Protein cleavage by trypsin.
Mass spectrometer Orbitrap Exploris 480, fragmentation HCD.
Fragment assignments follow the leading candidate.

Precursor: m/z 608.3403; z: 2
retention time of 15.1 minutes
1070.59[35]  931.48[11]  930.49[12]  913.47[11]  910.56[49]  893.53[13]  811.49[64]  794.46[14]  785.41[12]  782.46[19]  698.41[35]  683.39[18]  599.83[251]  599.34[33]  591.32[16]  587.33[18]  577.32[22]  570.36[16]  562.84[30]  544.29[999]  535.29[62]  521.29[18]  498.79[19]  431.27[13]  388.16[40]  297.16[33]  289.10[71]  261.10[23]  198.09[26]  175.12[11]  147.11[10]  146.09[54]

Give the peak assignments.
147.11  y1
431.27  y3
289.10  b2
388.16  b3
785.41  b6
913.47  b7
535.29  b8 2+
698.41  y5-NH3
811.49  y6-NH3
910.56  y7-NH3
1070.59  y8-NH3
261.10  a2
599.34  precursor-H2O 2+
599.83  precursor-NH3 2+

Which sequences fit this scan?
(cam)-AC(cam)VLQRQRK
Conf.: probable

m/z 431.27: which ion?
At m/z 431.27: y3, corresponding to the last 3 residues (QRK), charge 1+.

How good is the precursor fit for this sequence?
The expected m/z is 608.3406, making the error -0.5 ppm.

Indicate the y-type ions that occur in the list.
y1 and y3.

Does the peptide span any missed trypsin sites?
The missed-cleavage count is 2, with no cut after R6 and R8.